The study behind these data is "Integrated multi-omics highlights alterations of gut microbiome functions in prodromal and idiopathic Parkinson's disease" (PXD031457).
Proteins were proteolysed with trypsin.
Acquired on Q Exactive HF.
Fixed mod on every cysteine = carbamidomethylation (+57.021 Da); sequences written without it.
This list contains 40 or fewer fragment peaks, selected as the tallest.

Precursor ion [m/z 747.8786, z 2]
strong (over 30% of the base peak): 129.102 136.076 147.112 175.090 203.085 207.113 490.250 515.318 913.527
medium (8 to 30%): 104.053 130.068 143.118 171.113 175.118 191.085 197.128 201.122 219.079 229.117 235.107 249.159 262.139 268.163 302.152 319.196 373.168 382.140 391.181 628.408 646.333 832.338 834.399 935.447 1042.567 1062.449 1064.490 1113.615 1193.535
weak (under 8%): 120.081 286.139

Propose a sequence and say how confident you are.
AYM(+15.99)AEGEVLPVATK (confidence 99%)

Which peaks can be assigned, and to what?
y1 +K = 147.112, y3 +AT = 319.196, y5 +PV = 515.318, y6 +L = 628.408, y9 +GEV = 913.527, y10 +E = 1042.567, y11 +A = 1113.615, b2 +AY = 235.107, b3 +M(+15.99) = 382.140, y1-H2O = 129.102, a2 = 207.113, internal PVA = 268.163, internal GEV = 286.139, imm. M = 104.053, imm. Y = 136.076
Apparently also in the isolation window: MAVEETGMGVVEDK [z=2] - b2 = 203.085, y2 = 262.139, b3 = 302.152, y3 = 391.181, y4 = 490.250, y8 = 834.399, y9 = 935.447, y10 = 1064.490, y11 = 1193.535